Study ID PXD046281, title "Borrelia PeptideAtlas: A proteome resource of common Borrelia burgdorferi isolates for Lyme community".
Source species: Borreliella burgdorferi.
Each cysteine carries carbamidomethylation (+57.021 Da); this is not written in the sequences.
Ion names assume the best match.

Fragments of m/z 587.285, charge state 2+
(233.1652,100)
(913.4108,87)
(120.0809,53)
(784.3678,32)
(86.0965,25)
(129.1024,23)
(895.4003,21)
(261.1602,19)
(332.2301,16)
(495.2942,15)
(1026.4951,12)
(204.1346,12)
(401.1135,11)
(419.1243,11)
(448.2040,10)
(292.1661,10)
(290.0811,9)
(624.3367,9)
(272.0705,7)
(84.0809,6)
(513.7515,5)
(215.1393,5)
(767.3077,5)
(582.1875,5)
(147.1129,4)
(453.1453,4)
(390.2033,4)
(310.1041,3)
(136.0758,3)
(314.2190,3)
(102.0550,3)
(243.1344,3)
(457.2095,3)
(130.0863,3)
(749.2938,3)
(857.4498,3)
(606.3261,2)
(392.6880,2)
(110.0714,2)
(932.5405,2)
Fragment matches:
| m/z | ion |
|---|---|
| 84.0809 | imm(K-NH3) |
| 86.0965 | imm(L/I) |
| 102.0550 | imm(E) |
| 120.0809 | imm(F) |
| 129.1024 | y1-H2O |
| 130.0863 | y1-NH3 |
| 136.0758 | imm(Y) |
| 147.1129 | y1 |
| 204.1346 | y2 |
| 215.1393 | internal-IE-CO |
| 233.1652 | a2 |
| 243.1344 | internal-IE |
| 261.1602 | b2 |
| 272.0705 | internal-EC-H2O |
| 290.0811 | internal-EC |
| 292.1661 | internal-YK |
| 314.2190 | y3-H2O |
| 332.2301 | y3 |
| 390.2033 | b3 |
| 392.6880 | y6²⁺ |
| 401.1135 | internal-ECE-H2O |
| 419.1243 | internal-ECE |
| 448.2040 | y7-H2O²⁺ |
| 453.1453 | internal-CEY |
| 457.2095 | y7²⁺ |
| 495.2942 | y4 |
| 513.7515 | y8²⁺ |
| 582.1875 | internal-ECEY |
| 606.3261 | y5-H2O |
| 624.3367 | y5 |
| 784.3678 | y6 |
| 895.4003 | y7-H2O |
| 913.4108 | y7 |
| 1026.4951 | y8 |
Leading candidate: FIECEYKGK 99%
Modified residues: only the fixed ones | Chemical formula: C53H80N12O16S | Bonds covered: 8 of 8 | Precursor neutral mass: 1172.555 Da | Order taken from the database: none